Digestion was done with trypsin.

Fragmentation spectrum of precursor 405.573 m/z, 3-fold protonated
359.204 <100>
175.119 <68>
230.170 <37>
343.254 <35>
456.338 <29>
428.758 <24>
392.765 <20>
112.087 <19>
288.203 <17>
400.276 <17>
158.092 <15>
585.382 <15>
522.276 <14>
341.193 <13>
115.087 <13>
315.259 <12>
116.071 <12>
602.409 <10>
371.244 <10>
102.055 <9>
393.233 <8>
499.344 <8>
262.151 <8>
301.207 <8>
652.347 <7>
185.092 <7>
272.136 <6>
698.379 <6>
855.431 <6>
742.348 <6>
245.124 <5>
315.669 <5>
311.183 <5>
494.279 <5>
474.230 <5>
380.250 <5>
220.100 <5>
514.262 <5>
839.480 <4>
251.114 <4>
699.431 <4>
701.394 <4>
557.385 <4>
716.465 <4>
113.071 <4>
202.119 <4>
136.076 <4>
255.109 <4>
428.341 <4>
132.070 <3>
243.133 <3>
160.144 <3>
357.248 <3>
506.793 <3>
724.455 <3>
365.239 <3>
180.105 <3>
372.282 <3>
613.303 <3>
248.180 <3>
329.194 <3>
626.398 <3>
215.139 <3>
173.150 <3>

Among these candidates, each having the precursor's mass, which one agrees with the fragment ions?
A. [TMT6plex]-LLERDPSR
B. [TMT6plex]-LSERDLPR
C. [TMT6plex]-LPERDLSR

Candidate A: [TMT6plex]-LLERDPSR. Matched fragment ions of the b and y series: 11 for A, 2 for B and 3 for C.

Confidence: very high, 99%
Identified fragments:
m/z 102.06: Imm-E
m/z 112.09: Imm-R-NH3
m/z 158.09: y1-NH3+
m/z 175.12: y1+
m/z 180.11: y3++
m/z 185.09: internal PS
m/z 215.14: internal LE-CO
m/z 230.17: intact tag
m/z 243.13: internal LE
m/z 245.12: y2-NH3+
m/z 262.15: y2+
m/z 272.14: internal RD
m/z 315.26: a1+
m/z 315.67: y5++
m/z 341.19: y3-H2O+
m/z 343.25: b1+
m/z 359.20: y3+
m/z 371.24: b4++
m/z 428.34: a2+
m/z 428.76: b5++
m/z 456.34: b2+
m/z 474.23: y4+
m/z 514.26: internal LERD
m/z 557.39: a3+
m/z 585.38: b3+
m/z 613.30: y5-NH3+
m/z 724.46: b4-NH3+
m/z 742.35: y6-NH3+
m/z 839.48: b5-NH3+
m/z 855.43: y7-NH3+